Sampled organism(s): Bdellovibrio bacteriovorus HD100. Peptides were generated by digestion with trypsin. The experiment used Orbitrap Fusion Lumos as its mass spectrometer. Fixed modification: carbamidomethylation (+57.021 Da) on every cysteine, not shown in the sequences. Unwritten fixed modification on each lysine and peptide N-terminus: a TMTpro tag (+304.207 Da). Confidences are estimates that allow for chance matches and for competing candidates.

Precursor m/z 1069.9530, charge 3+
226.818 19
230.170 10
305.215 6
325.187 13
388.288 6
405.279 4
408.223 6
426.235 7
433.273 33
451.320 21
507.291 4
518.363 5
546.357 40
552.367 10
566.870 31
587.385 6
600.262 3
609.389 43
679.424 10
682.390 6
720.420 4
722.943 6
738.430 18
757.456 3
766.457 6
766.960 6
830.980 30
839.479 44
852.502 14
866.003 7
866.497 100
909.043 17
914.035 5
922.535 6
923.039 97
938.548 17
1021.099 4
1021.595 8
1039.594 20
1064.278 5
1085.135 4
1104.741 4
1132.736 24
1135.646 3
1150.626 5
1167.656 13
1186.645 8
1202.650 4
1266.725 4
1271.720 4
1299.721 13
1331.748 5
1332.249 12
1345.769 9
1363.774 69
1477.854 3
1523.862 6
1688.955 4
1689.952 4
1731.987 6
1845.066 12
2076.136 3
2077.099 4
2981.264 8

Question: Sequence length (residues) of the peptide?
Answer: 22 residues.

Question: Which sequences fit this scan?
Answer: QLPGKPQSSEAIPVQTVTEGTK
Chance of being right: 0.99

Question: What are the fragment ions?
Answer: intact tag = 305.215, PVQ internal = 325.187, a1 = 405.279, PVQT internal = 426.235, b1 = 433.273, y1 = 451.320, a2 = 518.363, b2 = 546.357, y2 = 552.367, b5^2+ = 566.870, PGK internal = 587.385, PQSSEA internal = 600.262, y3 = 609.389, b7^2+ = 679.424, y10^2+ = 682.390, y4-18 = 720.420, b8^2+ = 722.943, y4 = 738.430, b9-18^2+ = 757.456, b9^2+ = 766.457, b9^2+ isotope = 766.960, b10^2+ = 830.980, y5 = 839.479, b11^2+ = 866.497, b12-18^2+ = 914.035, b12^2+ = 923.039, y6 = 938.548, b14^2+ = 1021.099, b14^2+ isotope = 1021.595, y7 = 1039.594, precursor-17^3+ = 1064.278, b15^2+ = 1085.135, a5 = 1104.741, b5 = 1132.736, b16^2+ = 1135.646, y8-17 = 1150.626, y8 = 1167.656, y9 = 1266.725, y20^2+ = 1331.748, y20^2+ isotope = 1332.249, y10-18 = 1345.769, y10 = 1363.774, b11 = 1731.987, b12 = 1845.066

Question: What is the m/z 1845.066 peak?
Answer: That's b12 at m/z 1845.066, in other words the first 12 residues (QLPGKPQSSEAI), charge 1+.

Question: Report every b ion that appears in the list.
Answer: b1, b2, b5, b7, b8, b9, b10, b11, b12, b14, b15 and b16.